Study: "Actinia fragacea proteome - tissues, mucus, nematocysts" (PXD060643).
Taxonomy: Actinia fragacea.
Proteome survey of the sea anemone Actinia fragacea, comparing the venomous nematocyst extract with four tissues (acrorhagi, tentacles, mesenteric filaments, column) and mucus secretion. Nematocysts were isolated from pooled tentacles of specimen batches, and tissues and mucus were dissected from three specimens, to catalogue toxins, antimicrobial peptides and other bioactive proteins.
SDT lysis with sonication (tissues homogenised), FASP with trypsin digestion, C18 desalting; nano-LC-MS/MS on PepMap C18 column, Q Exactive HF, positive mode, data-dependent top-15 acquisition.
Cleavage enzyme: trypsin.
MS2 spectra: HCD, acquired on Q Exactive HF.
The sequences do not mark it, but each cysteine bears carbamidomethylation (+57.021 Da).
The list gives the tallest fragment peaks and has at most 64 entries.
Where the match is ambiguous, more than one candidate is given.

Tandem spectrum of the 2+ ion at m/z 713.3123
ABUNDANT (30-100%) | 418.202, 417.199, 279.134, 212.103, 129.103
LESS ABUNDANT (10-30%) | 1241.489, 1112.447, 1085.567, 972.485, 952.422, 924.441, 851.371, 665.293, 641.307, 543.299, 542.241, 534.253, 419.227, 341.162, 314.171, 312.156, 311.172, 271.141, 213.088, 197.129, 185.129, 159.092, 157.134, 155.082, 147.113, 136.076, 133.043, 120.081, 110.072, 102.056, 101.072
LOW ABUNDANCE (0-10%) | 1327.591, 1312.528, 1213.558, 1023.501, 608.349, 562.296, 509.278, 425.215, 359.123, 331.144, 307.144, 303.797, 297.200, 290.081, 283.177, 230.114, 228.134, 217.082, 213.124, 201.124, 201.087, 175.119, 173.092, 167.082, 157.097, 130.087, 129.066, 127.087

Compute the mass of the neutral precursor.
Mass (neutral) 1424.610 Da, computed as (m/z − 1.00728) × 2.

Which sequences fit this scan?
LAECTWMDGNTK
ID confidence: 0.99

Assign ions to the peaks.
* 102.056 = imm. E
* 129.103 = y1-H2O
* 130.087 = y1-NH3
* 133.043 = imm. C(cam)
* 147.113 = y1
* 157.134 = a2
* 159.092 = imm. W
* 185.129 = b2
* 314.171 = b3
* 419.227 = y4
* 534.253 = y5
* 665.293 = y6
* 851.371 = y7
* 952.422 = y8
* 1112.447 = y9
* 1241.489 = y10
* 1312.528 = y11

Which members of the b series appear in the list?
b2 and b3.

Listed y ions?
y1, y4, y5, y6, y7, y8, y9, y10 and y11.